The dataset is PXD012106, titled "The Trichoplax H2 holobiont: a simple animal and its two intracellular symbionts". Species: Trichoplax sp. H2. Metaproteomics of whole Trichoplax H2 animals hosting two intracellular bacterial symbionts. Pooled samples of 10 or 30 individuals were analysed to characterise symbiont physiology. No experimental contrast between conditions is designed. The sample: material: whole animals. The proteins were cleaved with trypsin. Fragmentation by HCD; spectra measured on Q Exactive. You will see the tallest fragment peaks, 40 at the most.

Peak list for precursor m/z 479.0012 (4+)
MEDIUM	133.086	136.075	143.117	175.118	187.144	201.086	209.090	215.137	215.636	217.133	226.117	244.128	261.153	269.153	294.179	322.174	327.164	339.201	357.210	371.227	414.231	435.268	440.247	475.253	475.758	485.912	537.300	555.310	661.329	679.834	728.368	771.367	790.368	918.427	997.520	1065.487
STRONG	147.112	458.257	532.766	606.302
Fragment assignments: 147.112: y1; 187.144: internal-LT-CO; 215.137: internal-LT; 226.117: b2-H2O; 244.128: b2; 269.153: b5-H2O²⁺; 294.179: y2; 339.201: b3-H2O; 357.210: b3; 440.247: b4-H2O; 458.257: b4; 475.253: y7²⁺; 485.912: y11³⁺; 532.766: y8²⁺; 537.300: b5-H2O; 555.310: b5; 606.302: y9²⁺; 679.834: y10²⁺; 728.368: y11²⁺
Likeliest peptide: DKLTPFFDRLEEQFK
Estimated confidence: secure
Calculated monoisotopic mass: 1911.9731 Da
Precursor error: +1.4 ppm
Matched intensity: 67%
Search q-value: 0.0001
Measured neutral mass: 1911.976 Da